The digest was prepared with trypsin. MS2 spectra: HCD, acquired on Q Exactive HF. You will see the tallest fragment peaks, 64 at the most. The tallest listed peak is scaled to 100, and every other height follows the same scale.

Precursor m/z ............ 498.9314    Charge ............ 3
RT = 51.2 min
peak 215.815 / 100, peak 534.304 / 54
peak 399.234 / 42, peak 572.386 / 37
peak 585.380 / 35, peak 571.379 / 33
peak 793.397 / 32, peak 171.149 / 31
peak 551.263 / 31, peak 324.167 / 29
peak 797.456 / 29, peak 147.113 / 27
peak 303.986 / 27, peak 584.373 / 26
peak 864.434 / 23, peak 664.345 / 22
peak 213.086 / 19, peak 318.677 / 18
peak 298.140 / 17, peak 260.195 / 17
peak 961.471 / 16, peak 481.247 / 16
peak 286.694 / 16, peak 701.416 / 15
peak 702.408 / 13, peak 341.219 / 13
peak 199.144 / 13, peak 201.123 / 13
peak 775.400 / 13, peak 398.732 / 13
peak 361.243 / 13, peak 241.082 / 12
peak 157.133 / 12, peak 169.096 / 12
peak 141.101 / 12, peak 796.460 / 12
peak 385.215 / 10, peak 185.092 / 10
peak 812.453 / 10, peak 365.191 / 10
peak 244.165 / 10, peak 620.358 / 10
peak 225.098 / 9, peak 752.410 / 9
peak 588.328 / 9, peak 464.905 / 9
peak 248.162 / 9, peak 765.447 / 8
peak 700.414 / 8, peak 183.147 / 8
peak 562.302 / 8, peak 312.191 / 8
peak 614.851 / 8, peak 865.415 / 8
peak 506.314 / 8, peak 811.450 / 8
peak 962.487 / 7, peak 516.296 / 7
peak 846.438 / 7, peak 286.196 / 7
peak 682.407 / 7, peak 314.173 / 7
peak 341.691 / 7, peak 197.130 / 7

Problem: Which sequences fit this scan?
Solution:
  HSVPLPAELSSETK (prob. 0.99)

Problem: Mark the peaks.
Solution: 147.113 = y1 | 248.162 = y2 | 551.263 = y5 | 664.345 = y6 | 793.397 = y7 | 864.434 = y8 | 961.471 = y9 | 481.247 = y9(2+) | 225.098 = b2 | 324.167 = b3 | 534.304 = b5 | 516.296 = b5-H2O | 298.140 = PAE internal | 314.173 = AEL internal

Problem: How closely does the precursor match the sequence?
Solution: Since the calculated m/z is 498.9315, the error works out to -0.1 ppm.

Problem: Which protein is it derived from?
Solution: MICOS complex subunit MIC27 (APOL, Q3SZ27), residues 217 to 230 (not unique: other genes encoding it, 1).